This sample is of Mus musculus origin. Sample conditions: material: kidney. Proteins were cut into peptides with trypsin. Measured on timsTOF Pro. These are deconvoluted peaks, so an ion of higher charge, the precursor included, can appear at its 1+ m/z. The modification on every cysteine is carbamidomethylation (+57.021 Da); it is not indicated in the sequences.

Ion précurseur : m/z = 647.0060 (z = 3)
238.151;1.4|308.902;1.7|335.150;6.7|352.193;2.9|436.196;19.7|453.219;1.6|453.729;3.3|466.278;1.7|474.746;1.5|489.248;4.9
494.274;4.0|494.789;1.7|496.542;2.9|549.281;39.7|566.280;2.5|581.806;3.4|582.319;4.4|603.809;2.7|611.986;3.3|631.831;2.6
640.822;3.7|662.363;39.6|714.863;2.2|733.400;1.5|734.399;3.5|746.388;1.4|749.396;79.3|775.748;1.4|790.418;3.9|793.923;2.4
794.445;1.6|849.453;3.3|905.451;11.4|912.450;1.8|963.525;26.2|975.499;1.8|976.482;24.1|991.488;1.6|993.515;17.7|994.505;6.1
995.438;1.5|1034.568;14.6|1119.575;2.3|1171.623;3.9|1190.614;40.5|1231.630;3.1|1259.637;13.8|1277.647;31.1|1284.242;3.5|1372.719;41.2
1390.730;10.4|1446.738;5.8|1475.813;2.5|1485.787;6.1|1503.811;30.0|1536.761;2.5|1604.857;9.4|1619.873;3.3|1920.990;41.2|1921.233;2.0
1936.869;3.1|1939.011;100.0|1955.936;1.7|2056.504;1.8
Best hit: AATHIPAAGDAK[+86.0368]SIITCR (confidence 90%)
PTMs: hydroxyisobutyrylation on K12
Precursor error: -1.6 ppm
Explained intensity: 78%
Source protein: Band 4.1-like protein 5 (Epb41l5, Q8BGS1)
Taxon: Mus musculus
Precursor neutral mass: 1937.996 Da
Residues whose order the peaks leave open: A1-I5, P6-A7, C17-R18
Fragment assignments: 335.15: y2; 436.20: y3; 466.28: a5; 494.27: b5; 549.28: y4; 603.81: y10(2+); 662.36: b7; 714.86: y13-NH3(2+); 733.40: b8; 749.40: y6; 790.42: b9; 793.92: b16-H2O(2+); 905.45: b10; 963.53: y7; 976.48: b11; 1034.57: y8; 1190.61: b12; 1259.64: b13-H2O; 1277.65: b13; 1372.72: b14-H2O; 1390.73: b14; 1475.81: a15; 1485.79: b15-H2O; 1503.81: b15; 1604.86: b16; 1939.01: precursor